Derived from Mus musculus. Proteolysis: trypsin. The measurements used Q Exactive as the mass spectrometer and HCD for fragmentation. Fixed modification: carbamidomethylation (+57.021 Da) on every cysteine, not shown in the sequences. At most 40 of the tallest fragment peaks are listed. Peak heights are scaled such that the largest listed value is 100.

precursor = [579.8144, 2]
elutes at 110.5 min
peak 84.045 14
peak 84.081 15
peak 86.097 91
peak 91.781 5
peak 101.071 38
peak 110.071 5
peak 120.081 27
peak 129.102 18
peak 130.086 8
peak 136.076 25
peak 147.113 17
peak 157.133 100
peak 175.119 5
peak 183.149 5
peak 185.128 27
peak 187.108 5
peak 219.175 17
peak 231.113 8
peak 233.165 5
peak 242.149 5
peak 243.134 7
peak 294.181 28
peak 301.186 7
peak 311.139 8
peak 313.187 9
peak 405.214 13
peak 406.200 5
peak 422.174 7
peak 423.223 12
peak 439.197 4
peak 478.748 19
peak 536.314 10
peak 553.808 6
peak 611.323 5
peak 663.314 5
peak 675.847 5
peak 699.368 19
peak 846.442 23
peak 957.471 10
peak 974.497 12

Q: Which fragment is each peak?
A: y1 +K (147.113); y2 +F (294.181); y3 +E (423.223); y5 +YL (699.368); y6 +F (846.442); y7 +Q (974.497); b2 +AI (185.128); b3 +Q (313.187); y1-H2O (129.102); y1-NH3 (130.086); y3-H2O (405.214); y3-NH3 (406.200); y7-NH3 (957.471); y7-H2O^2 (478.748); a2 (157.133); internal IQ (242.149); internal LE (243.134); internal FY (311.139); internal QFY (439.197); immonium E-H2O (84.045); immonium K-NH3 (84.081); immonium L/I (86.097); immonium Q (101.071); immonium F (120.081); immonium Y (136.076)

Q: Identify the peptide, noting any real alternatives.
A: AIQFYLEFK (99%)

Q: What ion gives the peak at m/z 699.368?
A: You are looking at y5 at m/z 699.368, which corresponds to the last 5 residues (YLEFK), charge 1+.

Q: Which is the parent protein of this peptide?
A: Clathrin heavy chain 1 (Cltc, Q68FD5), residues 1407 to 1415; number of other genes with the same peptide: 1.

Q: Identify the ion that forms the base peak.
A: m/z 157.133 is identified as a2, representing the first 2 residues (AI), charge 1+, minus CO.